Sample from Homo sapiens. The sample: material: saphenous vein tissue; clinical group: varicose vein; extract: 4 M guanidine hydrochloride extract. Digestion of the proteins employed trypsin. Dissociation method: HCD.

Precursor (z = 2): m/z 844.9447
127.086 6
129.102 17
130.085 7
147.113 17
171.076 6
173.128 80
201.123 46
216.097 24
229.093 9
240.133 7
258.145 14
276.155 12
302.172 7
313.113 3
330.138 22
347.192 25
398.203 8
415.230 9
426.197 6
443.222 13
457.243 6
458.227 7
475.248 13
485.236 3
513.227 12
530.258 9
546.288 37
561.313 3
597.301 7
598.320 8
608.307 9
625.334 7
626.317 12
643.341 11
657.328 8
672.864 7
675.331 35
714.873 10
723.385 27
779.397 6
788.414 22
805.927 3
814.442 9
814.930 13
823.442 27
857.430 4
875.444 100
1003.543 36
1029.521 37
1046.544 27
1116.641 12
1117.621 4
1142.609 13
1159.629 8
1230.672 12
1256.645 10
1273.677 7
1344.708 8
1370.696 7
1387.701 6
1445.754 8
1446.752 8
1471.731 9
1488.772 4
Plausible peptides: {"TVTNNLK[+43.0058]SLEAQAEK": "very high"}
Modified residues: carbamylation on K7
Formula: C70H121N21O27
Monoisotopic mass: 1687.8741 Da
Explained intensity: 73%
Backbone bonds with an ion: 13 of 14
Species: Homo sapiens
Observed mass: 1687.875 Da
Fragment assignments: 129.102 (y1-H2O+) | 130.085 (y1-NH3+) | 147.113 (y1+) | 173.128 (a2+) | 201.123 (b2+) | 216.097 (int. TN) | 229.093 (int. NN) | 258.145 (y2-H2O+) | 276.155 (y2+) | 302.172 (b3+) | 330.138 (int. TNN) | 347.192 (y3+) | 398.203 (b4-H2O+) | 443.222 (int. TNNL) | 457.243 (y4-H2O+) | 458.227 (y4-NH3+) | 475.248 (y4+) | 513.227 (b5-NH3+) | 530.258 (b5+) | 546.288 (y5+) | 625.334 (b6-H2O+) | 626.317 (b6-NH3+) | 643.341 (b6+) | 675.331 (y6+) | 788.414 (y7+) | 814.442 (b7+) | 857.430 (y8-H2O+) | 875.444 (y8+) | 1029.521 (y9-NH3+) | 1046.544 (y9+) | 1142.609 (y10-NH3+) | 1159.629 (y10+) | 1256.645 (y11-NH3+) | 1273.677 (y11+) | 1370.696 (y12-NH3+) | 1471.731 (y13-NH3+) | 1488.772 (y13+)